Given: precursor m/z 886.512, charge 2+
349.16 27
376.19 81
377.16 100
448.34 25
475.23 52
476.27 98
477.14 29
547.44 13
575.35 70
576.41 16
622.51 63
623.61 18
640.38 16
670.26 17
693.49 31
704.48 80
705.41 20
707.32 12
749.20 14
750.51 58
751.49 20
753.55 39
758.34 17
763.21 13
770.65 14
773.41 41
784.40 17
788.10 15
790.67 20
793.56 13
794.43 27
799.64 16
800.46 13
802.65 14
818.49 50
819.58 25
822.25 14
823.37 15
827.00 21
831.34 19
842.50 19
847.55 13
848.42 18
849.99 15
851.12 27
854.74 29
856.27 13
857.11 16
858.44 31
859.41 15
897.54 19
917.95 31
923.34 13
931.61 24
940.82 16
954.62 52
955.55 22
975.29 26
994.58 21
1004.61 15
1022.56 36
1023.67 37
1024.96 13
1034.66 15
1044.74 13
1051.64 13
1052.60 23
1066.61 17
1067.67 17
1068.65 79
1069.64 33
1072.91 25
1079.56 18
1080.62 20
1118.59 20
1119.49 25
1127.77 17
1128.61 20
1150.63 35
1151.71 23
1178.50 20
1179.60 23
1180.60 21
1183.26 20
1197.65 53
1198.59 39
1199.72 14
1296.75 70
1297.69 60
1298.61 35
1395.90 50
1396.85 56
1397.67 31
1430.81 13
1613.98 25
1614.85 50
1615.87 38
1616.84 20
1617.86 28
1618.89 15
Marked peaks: b1 at 377.16; b2 at 476.27; y1 at 376.19; b4 at 704.48; y8 at 1068.65; y10 at 1296.75; b3 at 575.35; y3 at 622.51; y5 at 750.51; b11 at 1396.85; y9 at 1197.65; y7 at 954.62; y2 at 475.23; y11 at 1395.90; b5 at 818.49; y9 iso1 at 1198.59; b7 at 1022.56; b9 at 1150.63; y8 iso1 at 1069.64; b6-NH3 at 858.44; y4 at 693.49; b11 iso1 at 1397.67; b2 iso1 at 477.14; a2 at 448.34; b5 iso1 at 819.58; b9 iso1 at 1151.71; y7 iso1 at 955.55; a7 at 994.58; y5 iso1 at 751.49; b4 iso1 at 705.41; y6 at 897.54; b8 at 1079.56; y3 iso1 at 623.61; b3 iso1 at 576.41; b6-NH3 iso1 at 859.41; b7-H2O at 1004.61; a6 at 847.55; a3 at 547.44; y8-NH3 or a8 at 1051.64
Proposed sequence: (+229.16)-FVVENGFGAFVK(+229.16)
Confidence: high, 99%
Alternative assignments: none in contention
Elemental formula: C80[13C]8H132N16[15N]2O20 | Calculated mass: 1771.0074 Da | Matched intensity: 55% | Backbone bonds with an ion: 11 of 11 | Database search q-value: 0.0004 | Observed mass: 1771.009 Da | Order taken from the database: none

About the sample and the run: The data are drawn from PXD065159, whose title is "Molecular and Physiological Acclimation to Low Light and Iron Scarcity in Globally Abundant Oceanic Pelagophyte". Organism(s): Pelagomonas calceolata. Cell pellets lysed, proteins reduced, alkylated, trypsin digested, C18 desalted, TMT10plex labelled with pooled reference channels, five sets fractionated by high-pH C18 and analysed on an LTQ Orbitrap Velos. Peptides were generated by digestion with trypsin. Recorded with CID fragmentation (instrument: LTQ Orbitrap Velos). Fragments were measured at unit resolution, so match them within 0.5 m/z.